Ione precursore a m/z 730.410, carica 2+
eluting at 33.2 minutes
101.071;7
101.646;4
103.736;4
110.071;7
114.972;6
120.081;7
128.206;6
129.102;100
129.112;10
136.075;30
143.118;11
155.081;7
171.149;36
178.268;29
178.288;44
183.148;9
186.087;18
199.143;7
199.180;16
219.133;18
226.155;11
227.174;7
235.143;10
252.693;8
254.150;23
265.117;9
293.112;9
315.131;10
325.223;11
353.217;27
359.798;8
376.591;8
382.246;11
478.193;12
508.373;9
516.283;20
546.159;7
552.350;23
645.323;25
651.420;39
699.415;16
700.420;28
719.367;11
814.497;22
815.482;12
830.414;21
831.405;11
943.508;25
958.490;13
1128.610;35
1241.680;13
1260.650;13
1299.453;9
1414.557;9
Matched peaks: {"y2": 219.133, "b6": 552.350, "b7": 651.420, "b8": 814.497, "b9": 943.508, "b11": 1128.610, "b12": 1241.680, "a2": 143.118, "internal-PGV": 254.150, "internal-EGQ": 315.131, "internal-PGVV": 353.217, "internal-KPGV": 382.246, "internal-YEGQ": 478.193, "internal-PGVVY": 516.283, "internal-PGVVYE": 645.323, "imm Q": 101.071, "imm Y": 136.075}
Best match: GLKPGVVYEGQLIS
ID confidence: favoured
Observed mass: 1458.805 Da

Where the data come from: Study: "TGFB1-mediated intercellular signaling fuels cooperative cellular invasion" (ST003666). The sample was obtained from Homo sapiens. Conditioned media from leader and follower cultures; label-free LC-MS/MS proteomics on Orbitrap Fusion Lumos, searched against human UniProtKB/Swiss-Prot. Recorded for this sample: material: conditioned medium; strain: leader subpopulation. Proteolysis was carried out with trypsin. Fragment spectra were generated by HCD and measured on Thermo Orbitrap Fusion Lumos Tribrid.